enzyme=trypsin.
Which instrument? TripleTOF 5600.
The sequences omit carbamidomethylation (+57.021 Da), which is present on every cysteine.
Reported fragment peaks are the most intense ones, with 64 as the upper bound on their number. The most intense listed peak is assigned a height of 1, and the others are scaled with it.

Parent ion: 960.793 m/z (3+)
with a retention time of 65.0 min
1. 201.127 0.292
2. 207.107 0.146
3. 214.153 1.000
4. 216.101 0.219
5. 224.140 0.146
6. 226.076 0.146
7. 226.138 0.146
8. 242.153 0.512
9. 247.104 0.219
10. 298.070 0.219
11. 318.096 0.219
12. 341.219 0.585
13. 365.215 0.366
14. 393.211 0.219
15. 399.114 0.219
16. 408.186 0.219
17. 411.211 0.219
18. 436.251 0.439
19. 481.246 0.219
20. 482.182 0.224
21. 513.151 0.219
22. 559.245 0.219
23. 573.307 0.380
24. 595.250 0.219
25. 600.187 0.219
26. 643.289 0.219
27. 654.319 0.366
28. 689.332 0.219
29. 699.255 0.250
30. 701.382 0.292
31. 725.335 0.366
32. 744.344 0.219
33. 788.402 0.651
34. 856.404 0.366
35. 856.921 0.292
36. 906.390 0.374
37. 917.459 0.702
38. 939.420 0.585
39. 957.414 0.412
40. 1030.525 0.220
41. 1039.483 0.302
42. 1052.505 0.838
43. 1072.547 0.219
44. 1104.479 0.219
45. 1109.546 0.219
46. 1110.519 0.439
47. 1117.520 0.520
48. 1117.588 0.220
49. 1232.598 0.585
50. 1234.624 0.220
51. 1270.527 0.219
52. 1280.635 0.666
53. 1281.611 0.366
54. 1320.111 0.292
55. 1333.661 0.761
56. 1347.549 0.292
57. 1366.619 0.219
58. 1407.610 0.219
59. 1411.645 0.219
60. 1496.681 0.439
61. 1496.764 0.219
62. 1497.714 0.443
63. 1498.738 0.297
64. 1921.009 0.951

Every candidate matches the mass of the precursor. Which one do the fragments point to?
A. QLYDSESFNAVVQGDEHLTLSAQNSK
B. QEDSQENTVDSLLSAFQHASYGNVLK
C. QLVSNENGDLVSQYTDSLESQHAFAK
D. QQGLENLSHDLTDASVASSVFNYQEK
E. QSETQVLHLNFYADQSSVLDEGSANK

C - QLVSNENGDLVSQYTDSLESQHAFAK. For the b and y ions, the match counts are 2 for A, 0 for B, 15 for C, 0 for D and 1 for E.

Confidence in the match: very high
Assignments: 201.127 y_2-NH3 | 214.153 a_2 | 224.140 b_2-H2O | 242.153 b_2 | 341.219 b_3 | 365.215 y_3 | 436.251 y_4 | 573.307 y_5 | 654.319 b_6-NH3 | 701.382 y_6 | 788.402 y_7 | 856.404 y_15++ | 917.459 y_8 | 939.420 b_9-H2O | 957.414 b_9 | 1030.525 y_9 | 1039.483 y_19-H2O++ | 1052.505 b_10-H2O | 1232.598 y_11 | 1320.111 y_24++ | 1333.661 y_12 | 1496.681 y_13